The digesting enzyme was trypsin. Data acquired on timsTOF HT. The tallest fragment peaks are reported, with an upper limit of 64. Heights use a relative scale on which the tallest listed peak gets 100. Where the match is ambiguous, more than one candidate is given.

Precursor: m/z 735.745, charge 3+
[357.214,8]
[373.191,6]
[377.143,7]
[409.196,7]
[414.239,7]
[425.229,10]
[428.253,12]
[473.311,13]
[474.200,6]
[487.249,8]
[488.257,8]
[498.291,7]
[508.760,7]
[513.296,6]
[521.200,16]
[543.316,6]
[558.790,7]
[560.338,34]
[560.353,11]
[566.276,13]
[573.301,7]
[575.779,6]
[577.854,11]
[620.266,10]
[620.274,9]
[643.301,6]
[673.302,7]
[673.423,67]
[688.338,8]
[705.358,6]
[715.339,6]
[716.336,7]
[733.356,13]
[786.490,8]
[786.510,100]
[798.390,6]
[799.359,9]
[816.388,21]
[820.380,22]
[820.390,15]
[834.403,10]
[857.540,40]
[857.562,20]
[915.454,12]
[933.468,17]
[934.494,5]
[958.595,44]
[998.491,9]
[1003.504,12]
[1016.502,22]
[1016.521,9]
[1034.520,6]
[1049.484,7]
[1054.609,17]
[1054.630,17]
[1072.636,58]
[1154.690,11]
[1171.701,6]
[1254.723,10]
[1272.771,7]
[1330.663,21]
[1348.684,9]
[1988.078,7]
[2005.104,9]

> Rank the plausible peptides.
TVVGSFNDITVNTAIISNIVK (99%)

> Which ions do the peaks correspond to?
357.214 = b4; 428.253 = internal ITVN; 473.311 = y4; 543.316 = y5-NH3; 560.338 = y5; 573.301 = b6-H2O; 577.854 = y11-NH3²⁺; 673.423 = y6; 688.338 = b7-NH3; 705.358 = b7; 786.510 = y7; 820.380 = b8; 857.540 = y8; 915.454 = b9-H2O; 933.468 = b9; 958.595 = y9; 1016.502 = b10-H2O; 1034.520 = b10; 1054.630 = y10-H2O; 1072.636 = y10; 1154.690 = y11-NH3; 1171.701 = y11; 1254.723 = y12-H2O; 1272.771 = y12; 1330.663 = b13-H2O; 1348.684 = b13; 1988.078 = y19-NH3; 2005.104 = y19

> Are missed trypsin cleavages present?
Count: 0.